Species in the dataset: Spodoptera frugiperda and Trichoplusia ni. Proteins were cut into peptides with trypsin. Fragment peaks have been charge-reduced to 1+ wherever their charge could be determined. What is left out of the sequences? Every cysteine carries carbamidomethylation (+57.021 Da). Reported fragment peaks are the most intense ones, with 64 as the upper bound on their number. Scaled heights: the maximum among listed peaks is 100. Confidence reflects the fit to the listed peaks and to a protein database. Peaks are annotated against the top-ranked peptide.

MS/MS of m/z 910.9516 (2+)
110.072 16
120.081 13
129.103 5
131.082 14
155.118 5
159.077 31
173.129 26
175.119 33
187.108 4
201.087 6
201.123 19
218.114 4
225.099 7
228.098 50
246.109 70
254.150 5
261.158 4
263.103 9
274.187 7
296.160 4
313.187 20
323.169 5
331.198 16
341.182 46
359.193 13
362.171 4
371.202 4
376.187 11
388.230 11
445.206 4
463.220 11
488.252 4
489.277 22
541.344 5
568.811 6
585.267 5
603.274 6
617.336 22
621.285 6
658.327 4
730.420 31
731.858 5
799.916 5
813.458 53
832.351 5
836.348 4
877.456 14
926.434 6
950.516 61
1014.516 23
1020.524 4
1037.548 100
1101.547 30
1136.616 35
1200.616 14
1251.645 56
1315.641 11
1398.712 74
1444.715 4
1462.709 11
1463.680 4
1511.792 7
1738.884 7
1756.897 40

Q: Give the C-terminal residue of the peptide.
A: It is arginine (R).

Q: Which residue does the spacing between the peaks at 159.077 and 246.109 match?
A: Observed difference: 87.032. Matching residue: serine (S). Residue mass: 87.032.

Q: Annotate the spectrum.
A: 175.119 (y1) | 274.187 (y2) | 388.230 (y3) | 489.277 (y4) | 617.336 (y5) | 730.420 (y6) | 877.456 (y7) | 1014.516 (y8) | 1101.547 (y9) | 1200.616 (y10) | 1315.641 (y11) | 658.327 (y11++) | 1462.709 (y12) | 731.858 (y12++) | 159.077 (b2) | 246.109 (b3) | 359.193 (b4) | 621.285 (b6) | 371.202 (y3-NH3) | 813.458 (y7-CH4SO) | 950.516 (y8-CH4SO) | 1037.548 (y9-CH4SO) | 1136.616 (y10-CH4SO) | 1251.645 (y11-CH4SO) | 1398.712 (y12-CH4SO) | 1511.792 (y13-CH4SO) | 228.098 (b3-H2O) | 341.182 (b4-H2O) | 488.252 (b5-H2O) | 603.274 (b6-H2O) | 926.434 (b9-H2O) | 131.082 (a2) | 218.114 (a3) | 331.198 (a4) | 173.129 (int. SI-CO) | 187.108 (int. VS) | 201.123 (int. SI) | 225.099 (int. SH) | 261.158 (int. IF) | 263.103 (int. FD) | 362.171 (int. FDV) | 376.187 (int. IFD) | 463.220 (int. SIFD) | 110.072 (imm H) | 120.081 (imm F)

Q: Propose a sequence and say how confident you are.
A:
- SASIFDVSHM[Oxidation]LQTNVR | 99%

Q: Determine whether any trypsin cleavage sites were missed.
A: It has none.

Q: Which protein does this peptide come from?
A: Aminomethyltransferase (SFRICE_007484, A0A2H1WFZ6, Spodoptera frugiperda), residues 80 to 95; the same sequence is also encoded elsewhere (other genes: 2).